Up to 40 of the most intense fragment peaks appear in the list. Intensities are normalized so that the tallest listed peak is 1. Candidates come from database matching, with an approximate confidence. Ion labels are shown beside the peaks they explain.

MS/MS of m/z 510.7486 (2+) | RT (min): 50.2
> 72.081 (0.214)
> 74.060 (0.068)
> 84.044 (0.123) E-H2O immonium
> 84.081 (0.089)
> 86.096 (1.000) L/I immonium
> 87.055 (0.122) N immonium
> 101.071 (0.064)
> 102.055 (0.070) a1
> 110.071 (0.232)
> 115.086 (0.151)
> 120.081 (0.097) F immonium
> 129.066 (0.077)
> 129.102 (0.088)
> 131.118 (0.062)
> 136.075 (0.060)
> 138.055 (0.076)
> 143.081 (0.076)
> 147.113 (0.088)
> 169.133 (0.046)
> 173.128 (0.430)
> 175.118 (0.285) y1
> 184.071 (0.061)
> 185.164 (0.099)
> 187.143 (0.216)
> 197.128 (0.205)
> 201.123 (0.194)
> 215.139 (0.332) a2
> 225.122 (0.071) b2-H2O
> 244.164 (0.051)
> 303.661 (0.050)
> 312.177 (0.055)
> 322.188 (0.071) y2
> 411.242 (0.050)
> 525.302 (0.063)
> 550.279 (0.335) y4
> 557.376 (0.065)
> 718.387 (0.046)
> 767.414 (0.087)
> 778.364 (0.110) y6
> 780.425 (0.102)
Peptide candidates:
#1 EINNPMFR, 99%
PTMs: none
Molecular formula: C44H69N13O13S
Calculated mass: 1019.4859 Da
Precursor mass error: -3.1 ppm
Cleavages seen: 4 of 7
Protein: U2 snRNP-associated SURP motif-containing protein (U2SURP, O15042)
Protein positions: 453-460
Species: Homo sapiens
Precursor neutral mass: 1019.483 Da
Residues the ladder does not order: E1-I2, P5-M6

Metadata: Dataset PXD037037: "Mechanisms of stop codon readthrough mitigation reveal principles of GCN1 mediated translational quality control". Species listed for the study: Caenorhabditis elegans and Homo sapiens. Enzyme: trypsin. The instrument in this experiment was Q Exactive HF; ions were fragmented by HCD.